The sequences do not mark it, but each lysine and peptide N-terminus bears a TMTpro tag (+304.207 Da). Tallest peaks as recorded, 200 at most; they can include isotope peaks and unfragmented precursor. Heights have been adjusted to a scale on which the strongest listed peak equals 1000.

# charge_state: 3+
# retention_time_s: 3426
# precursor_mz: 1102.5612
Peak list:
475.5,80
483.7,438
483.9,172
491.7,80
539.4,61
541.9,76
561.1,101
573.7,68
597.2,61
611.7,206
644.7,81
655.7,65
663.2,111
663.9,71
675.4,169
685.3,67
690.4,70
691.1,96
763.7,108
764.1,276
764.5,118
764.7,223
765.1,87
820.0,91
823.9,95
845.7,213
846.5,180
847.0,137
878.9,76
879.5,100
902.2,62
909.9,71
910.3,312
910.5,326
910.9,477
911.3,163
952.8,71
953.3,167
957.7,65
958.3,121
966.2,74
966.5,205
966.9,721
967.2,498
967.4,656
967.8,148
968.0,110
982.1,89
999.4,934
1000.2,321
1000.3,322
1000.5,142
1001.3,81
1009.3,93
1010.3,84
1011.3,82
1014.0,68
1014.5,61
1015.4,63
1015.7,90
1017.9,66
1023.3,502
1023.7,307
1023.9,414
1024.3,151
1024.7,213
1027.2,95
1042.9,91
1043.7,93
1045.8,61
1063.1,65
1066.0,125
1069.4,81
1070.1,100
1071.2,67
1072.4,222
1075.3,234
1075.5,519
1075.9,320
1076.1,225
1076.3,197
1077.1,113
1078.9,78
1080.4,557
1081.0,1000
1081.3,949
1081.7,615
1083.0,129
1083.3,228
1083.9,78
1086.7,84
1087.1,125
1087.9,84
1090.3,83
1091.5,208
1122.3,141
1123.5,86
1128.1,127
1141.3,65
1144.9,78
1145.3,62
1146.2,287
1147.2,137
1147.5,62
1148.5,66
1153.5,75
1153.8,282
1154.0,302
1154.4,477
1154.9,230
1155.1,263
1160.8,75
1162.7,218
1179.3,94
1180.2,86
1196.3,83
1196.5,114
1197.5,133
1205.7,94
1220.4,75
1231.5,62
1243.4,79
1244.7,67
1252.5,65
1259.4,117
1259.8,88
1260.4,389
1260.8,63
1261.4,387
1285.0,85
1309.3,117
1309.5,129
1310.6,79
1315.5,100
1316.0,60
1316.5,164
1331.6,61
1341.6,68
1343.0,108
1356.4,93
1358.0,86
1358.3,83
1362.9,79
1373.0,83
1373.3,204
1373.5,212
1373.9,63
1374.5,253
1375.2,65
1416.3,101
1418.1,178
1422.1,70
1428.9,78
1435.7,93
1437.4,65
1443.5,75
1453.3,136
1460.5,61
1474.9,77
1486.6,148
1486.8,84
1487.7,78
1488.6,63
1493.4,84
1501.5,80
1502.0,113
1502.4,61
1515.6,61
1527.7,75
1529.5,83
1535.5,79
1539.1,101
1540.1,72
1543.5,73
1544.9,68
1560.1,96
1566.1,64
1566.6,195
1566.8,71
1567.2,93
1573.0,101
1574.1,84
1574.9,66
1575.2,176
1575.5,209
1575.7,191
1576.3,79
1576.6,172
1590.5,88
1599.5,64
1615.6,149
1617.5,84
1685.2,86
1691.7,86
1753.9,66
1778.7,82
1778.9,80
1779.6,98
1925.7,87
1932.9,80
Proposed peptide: NKDQQSAFYEILNM[Oxidation]PNLNEEQR
Assignment confidence: secure, 99%
PTMs: oxidation on M14
Precursor mass error: -0.8 ppm
Backbone bonds with an ion: 13 of 21
From protein: Immunoglobulin G-binding protein A (spa, P38507)
Species: Staphylococcus aureus
Order taken from the database: N1-D3, Q4-A7, E19-R22
Explained peaks: y4 = 561.1; y5 = 675.4; y7 = 902.2; y8 = 999.4; y10 = 1260.4; y12 = 1486.6; y13 = 1615.6; y14 = 1778.7; y15 = 1925.7; b3 = 966.5; b3(2+) = 483.7; b7(2+) = 691.1; b8 = 1527.7; b8(2+) = 764.5; b10(2+) = 910.9; b11 = 1932.9; b11(2+) = 966.9; b12(2+) = 1023.3; b13(2+) = 1081.0; b14(2+) = 1154.4; b16(2+) = 1259.8; y10-NH3 = 1243.4; y11 or b18(2+) = 1373.5

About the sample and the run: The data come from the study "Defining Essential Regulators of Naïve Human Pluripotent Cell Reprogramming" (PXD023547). The biological material was derived from Homo sapiens. Sample details: material: pluripotent stem cell chromatin; extract: anti-PCGF3+5 chromatin immunoprecipitation (RIME). Digested with trypsin. The fragmentation method was CID, and the measurements were made on Orbitrap Fusion Lumos. Fragment m/z values are accurate only to about 0.5.